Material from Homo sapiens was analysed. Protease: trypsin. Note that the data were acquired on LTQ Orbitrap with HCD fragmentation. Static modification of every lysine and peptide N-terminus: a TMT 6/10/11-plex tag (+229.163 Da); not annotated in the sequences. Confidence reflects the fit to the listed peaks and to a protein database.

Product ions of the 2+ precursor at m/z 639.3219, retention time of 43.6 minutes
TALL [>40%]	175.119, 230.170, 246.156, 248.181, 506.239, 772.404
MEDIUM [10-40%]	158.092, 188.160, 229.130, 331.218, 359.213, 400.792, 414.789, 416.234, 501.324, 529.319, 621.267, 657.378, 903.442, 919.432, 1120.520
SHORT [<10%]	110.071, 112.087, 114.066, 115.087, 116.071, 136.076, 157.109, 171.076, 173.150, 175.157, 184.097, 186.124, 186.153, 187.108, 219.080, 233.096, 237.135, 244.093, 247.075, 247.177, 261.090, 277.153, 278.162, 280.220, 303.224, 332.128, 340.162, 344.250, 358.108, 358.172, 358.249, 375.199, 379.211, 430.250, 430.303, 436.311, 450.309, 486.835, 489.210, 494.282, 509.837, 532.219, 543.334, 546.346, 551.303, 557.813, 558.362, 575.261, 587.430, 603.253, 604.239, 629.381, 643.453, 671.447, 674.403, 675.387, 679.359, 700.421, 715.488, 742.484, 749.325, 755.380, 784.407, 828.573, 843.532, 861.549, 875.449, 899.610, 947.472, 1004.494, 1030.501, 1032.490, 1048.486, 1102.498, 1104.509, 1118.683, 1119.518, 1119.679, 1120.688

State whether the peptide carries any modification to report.
Yes. Present: deamidation on N5.

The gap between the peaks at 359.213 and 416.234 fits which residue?
A residue mass of 57.021, that of glycine (G), matches the observed gap of 57.021.

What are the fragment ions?
y4 (506.239), y2 (246.156), cleaved tag (230.170), y1 (175.119), b5 (772.404), b3 (529.319), b4 (657.378), b2 (416.234), b1 (359.213), y5 (621.267), y1-NH3 (158.092), a1 (331.218), a3 (501.324), y2-NH3 (229.130), y8 (919.432), b6 (903.442), a4 (629.381), y5-NH3 (604.239), b7 (1032.490), int ME (261.090), immonium R-NH3 (112.087), y4-NH3 (489.210), a7 (1004.494), y5-H2O (603.253), b5-NH3 (755.380), y3 (375.199), y6 (749.325), int N[+0.9840]M-CO (219.080), int MEA (332.128), int N[+0.9840]M (247.075), int QN[+0.9840] (244.093), int ME-CO (233.096), y3-NH3 (358.172), y1-H2O (157.109), a6 (875.449)

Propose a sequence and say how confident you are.
EGLQN[+0.9840]MEAR, probability 0.99